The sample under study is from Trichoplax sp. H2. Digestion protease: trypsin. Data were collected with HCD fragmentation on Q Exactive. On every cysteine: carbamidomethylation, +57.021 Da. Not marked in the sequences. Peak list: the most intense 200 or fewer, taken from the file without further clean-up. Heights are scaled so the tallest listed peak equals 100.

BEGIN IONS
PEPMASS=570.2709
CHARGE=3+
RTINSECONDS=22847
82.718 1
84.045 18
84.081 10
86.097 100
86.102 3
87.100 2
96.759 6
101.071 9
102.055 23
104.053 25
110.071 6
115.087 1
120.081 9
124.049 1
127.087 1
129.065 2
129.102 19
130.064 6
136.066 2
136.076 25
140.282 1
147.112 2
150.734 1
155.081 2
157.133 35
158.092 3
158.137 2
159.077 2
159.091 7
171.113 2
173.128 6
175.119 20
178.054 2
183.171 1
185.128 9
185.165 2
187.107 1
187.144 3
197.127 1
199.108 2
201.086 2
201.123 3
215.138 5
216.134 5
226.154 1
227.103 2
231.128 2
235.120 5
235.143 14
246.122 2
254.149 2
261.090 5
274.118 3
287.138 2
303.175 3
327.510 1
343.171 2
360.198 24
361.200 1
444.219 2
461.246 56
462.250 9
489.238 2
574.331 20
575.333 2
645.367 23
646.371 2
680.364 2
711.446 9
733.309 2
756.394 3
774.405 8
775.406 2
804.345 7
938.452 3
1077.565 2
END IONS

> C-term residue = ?
Arginine, symbol R.

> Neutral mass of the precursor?
1707.791 Da, obtained as 3 × (m/z − 1.00728).

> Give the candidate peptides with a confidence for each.
1. SKSWEDAMEAITGQR, probability 99%

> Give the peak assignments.
84.045: Imm-E-H2O; 84.081: Imm-K-NH3; 86.097: Imm-L/I; 87.100: Imm-L/I 13C; 101.071: Imm-Q; 102.055: Imm-E; 104.053: Imm-M; 157.133: internal-AI-CO; 158.092: y1-NH3; 158.137: internal-AI-CO 13C; 159.077: internal-TG; 159.091: Imm-W; 175.119: y1; 185.128: internal-AI; 187.144: internal-IT-CO; 197.127: internal-IT-H2O; 199.108: b2-NH3; 201.086: internal-EA; 215.138: internal-IT; 216.134: b2; 231.128: y4++; 246.122: internal-SW-CO; 261.090: internal-ME; 274.118: internal-SW; 303.175: y2; 343.171: y3-NH3; 360.198: y3; 361.200: y3 13C; 444.219: y4-NH3; 461.246: y4; 462.250: y4 13C; 489.238: b4; 574.331: y5; 575.333: y5 13C; 645.367: y6; 646.371: y6 13C; 733.309: b6; 756.394: y7-H2O; 774.405: y7; 775.406: y7 13C; 804.345: b7

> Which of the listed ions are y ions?
y1, y2, y3, y4, y5, y6 and y7.

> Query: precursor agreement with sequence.
Error in ppm: +1.3 (calculated m/z 570.2702).

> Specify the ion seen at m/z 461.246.
m/z 461.246 is assigned as y4, that is, the last 4 residues (TGQR), charge 1+.

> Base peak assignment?
m/z: 86.097 | Ion: Imm-L/I | Description: the immonium ion of leucine or isoleucine